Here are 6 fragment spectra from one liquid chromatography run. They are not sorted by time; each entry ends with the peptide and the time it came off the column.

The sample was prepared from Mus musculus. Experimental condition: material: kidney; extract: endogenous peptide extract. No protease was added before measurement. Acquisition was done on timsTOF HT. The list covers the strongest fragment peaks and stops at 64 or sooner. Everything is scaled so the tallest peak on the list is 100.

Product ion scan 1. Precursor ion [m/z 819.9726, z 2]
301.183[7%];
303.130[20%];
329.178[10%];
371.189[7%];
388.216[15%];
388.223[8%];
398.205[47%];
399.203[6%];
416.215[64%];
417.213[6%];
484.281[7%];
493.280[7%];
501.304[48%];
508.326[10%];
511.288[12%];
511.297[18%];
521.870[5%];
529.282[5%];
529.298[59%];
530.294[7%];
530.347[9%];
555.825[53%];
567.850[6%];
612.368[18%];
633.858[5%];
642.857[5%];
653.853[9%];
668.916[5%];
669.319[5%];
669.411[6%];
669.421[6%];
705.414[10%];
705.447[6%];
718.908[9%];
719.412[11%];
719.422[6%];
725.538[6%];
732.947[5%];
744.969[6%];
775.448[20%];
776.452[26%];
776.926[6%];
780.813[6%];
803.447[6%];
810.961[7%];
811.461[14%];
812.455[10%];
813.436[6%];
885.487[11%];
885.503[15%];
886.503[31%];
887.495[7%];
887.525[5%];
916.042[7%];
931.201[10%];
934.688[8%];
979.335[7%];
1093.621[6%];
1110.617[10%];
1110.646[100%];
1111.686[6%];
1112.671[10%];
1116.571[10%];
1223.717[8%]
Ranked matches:
#1 SSGALLPKPQMRGLLA (99%)
Fragment ions:
y(10)	1110.646
b(5)	416.215
b(6)	529.298
y(10)(2+)	555.825
a(6)	501.304
b(5)-H2O	398.205
y(15)(2+)	776.452
b(15)(2+)	775.448
b(4)	303.130
y(11)(2+)	612.368
y(8)	885.503
precursor-NH3(2+)	811.461
b(6)-H2O	511.288
b(14)(2+) M+1	719.412
b(11)	1110.617
b(13)-NH3(2+)	653.853
b(14)(2+)	718.908
y(11)	1223.717
precursor-H2O(2+)	810.961
y(12)(2+) M+1	669.421
y(10)-NH3	1093.621
y(14)(2+)	732.947
b(12)(2+)	633.858
y(12)(2+)	668.916
Recorded at 31.9 min

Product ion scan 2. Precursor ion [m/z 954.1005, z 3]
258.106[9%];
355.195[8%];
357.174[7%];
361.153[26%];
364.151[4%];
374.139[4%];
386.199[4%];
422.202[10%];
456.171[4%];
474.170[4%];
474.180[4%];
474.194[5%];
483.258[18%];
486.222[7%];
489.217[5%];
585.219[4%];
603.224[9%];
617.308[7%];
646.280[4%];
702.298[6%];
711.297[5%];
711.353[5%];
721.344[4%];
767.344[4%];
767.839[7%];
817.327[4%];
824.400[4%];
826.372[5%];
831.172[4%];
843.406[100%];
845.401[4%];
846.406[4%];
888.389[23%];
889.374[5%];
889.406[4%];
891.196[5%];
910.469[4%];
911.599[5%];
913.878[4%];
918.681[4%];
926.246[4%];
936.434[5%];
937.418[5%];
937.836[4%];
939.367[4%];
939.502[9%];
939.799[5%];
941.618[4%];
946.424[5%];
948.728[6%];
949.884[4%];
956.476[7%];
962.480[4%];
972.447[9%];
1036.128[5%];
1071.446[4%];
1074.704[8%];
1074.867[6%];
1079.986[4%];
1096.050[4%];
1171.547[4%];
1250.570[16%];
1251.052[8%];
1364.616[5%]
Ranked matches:
#1 (+42.01)-SQDTEVDMKDVELNELEPEKQPMN (99%)
Fragment ions:
y(7)	843.406
y(3)	361.153
b(15)(2+)	888.389
internal PEKQ	483.258
b(21)(2+)	1250.570
y(7)(2+)	422.202
y(8)	972.447
b(2)	258.106
b(5)	603.224
internal PEK	355.195
internal ELNE	486.222
y(5)	617.308
internal ELN	357.174
b(6)	702.298
y(4)	489.217
internal PEKQPM	711.353
y(7)-NH3	826.372
b(23)(2+)	1364.616
b(4)-H2O	456.171
b(4)	474.180
b(5)-H2O	585.219
b(7)	817.327
y(18)(2+)	1079.986
y(12)(2+)	721.344
Recorded at 33.0 min

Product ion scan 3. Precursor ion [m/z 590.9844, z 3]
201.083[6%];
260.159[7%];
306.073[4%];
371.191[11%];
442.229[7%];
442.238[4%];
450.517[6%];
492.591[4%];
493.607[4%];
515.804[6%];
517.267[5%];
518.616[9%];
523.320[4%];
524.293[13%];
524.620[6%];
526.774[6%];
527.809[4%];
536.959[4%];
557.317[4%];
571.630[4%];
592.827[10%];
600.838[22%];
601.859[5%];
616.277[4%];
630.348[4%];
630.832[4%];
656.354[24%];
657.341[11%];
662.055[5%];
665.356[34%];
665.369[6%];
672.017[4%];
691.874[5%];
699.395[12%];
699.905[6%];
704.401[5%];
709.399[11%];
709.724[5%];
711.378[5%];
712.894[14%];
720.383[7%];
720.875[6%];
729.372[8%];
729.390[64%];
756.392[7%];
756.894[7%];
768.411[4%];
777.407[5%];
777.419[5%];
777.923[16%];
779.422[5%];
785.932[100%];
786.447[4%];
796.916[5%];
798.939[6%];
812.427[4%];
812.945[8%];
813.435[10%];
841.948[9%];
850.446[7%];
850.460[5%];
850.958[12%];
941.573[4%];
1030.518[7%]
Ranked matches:
#1 AELQESARQKLQELQ (99%)
Fragment ions:
y(13)(2+)	785.932
y(12)(2+)	729.390
y(11)(2+)	665.356
y(11)-H2O(2+)	656.354
y(10)(2+)	600.838
y(13)(3+)	524.293
y(3)-H2O	371.191
y(14)-NH3(2+)	841.948
b(14)(2+)	812.945
y(2)	260.159
y(14)(2+)	850.446
b(13)(2+) M+1	756.894
y(12)-H2O(2+)	720.383
b(4)	442.229
b(13)(2+)	756.392
b(2)	201.083
y(12)-NH3(2+)	720.875
b(12)(2+)	691.874
y(4)	517.267
y(13)-NH3(2+)	777.419
y(9)(2+)	557.317
y(5)	630.348
Recorded at 19.4 min

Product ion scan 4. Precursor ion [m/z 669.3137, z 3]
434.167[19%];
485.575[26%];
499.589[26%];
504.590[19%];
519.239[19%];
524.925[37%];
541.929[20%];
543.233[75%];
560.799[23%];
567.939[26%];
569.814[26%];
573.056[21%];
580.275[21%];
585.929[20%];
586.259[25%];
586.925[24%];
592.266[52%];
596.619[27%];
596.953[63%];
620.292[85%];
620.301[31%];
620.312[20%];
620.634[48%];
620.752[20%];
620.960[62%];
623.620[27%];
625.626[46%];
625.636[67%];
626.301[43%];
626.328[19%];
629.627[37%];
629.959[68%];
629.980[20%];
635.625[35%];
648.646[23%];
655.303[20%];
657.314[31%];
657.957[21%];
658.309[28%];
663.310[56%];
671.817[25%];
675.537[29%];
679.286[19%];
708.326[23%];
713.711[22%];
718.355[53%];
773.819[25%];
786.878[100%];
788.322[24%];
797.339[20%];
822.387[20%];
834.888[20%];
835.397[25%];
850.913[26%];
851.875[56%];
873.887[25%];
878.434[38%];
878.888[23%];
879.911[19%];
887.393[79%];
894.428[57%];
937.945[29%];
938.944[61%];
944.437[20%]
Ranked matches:
#1 MSSGAHGEEGSARMWKALT (99%)
Fragment ions:
y(14)(2+)	786.878
b(17)(2+)	887.393
y(17)(2+)	894.428
precursor-H2O(3+)	663.310
b(16)(2+)	851.875
y(13)(2+)	718.355
y(18)(2+)	937.945
y(17)(3+)	596.619
y(16)(2+)	850.913
b(17)-NH3(2+)	878.888
y(10)(2+)	560.799
b(13)-NH3(2+)	620.752
b(5)	434.167
Recorded at 18.3 min

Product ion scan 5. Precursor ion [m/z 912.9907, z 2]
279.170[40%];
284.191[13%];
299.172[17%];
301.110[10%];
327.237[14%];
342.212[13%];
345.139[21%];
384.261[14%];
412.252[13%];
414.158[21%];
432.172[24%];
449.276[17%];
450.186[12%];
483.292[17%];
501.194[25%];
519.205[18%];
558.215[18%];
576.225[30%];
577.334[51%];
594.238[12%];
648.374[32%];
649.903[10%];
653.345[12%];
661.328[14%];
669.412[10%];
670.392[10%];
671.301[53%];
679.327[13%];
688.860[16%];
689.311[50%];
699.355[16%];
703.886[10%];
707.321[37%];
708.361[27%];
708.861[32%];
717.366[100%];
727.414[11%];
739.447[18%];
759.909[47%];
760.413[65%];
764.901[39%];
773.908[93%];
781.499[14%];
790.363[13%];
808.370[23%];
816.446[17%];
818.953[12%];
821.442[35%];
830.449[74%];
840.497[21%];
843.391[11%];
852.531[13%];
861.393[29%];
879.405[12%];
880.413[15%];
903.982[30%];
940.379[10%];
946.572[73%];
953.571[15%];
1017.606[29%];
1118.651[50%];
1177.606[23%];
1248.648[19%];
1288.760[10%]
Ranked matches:
#1 STSSSSGLTAGKIAGAGLLF (99%)
Fragment ions:
b(17)(2+)	717.366
b(18)(2+)	773.908
b(19)(2+)	830.449
y(10)	946.572
y(6)	577.334
b(8)-H2O	689.311
y(12)	1118.651
y(2)	279.170
b(18)-H2O(2+)	764.901
b(8)	707.321
b(19)-H2O(2+)	821.442
y(7)	648.374
b(17)-NH3(2+)	708.861
b(7)-H2O	576.225
precursor-H2O(2+)	903.982
y(11)	1017.606
b(10)-H2O	861.393
b(17)-H2O(2+)	708.361
b(5)-H2O	432.172
b(9)	808.370
b(13)	1177.606
b(4)-H2O	345.139
b(14)	1248.648
b(6)-H2O	519.205
y(4)	449.276
internal GAGL	299.172
b(16)(2+)	688.860
a(8)	679.327
b(9)-H2O	790.363
b(10)	879.405
b(7)	594.238
y(18)(2+)	818.953
b(5)	450.186
y(14)	1288.760
Recorded at 40.8 min

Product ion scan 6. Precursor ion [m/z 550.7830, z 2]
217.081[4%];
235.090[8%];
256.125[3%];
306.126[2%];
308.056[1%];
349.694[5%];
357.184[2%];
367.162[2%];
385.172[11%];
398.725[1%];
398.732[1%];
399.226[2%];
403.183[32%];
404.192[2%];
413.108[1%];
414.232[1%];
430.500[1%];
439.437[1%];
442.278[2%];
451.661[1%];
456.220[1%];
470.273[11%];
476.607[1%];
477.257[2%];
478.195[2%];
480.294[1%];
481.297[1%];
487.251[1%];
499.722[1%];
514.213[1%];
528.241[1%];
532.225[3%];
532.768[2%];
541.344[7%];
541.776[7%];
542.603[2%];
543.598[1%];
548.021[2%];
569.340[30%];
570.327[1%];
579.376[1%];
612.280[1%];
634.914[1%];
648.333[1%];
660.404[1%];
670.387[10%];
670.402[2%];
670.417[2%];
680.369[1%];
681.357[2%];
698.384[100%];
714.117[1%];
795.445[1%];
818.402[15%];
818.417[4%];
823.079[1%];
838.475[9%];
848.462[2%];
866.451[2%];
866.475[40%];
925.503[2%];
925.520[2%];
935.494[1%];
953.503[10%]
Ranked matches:
#1 REALVEPASE (99%)
Fragment ions:
b(6)	698.384
b(8)	866.475
y(4)	403.183
b(5)	569.340
b(4)	470.273
y(4)-H2O	385.172
b(9)	953.503
a(6)	670.387
a(8)	838.475
y(2)	235.090
precursor-H2O(2+)	541.776
a(5)	541.344
b(6)(2+)	349.694
y(2)-H2O	217.081
y(5)	532.225
b(9)(2+)	477.257
a(4)	442.278
b(8)-H2O	848.462
b(3)	357.184
y(3)	306.126
b(6)-NH3	681.357
y(5)-H2O	514.213
b(9)-H2O	935.494
b(7)	795.445
b(6)-H2O	680.369
Recorded at 12.5 min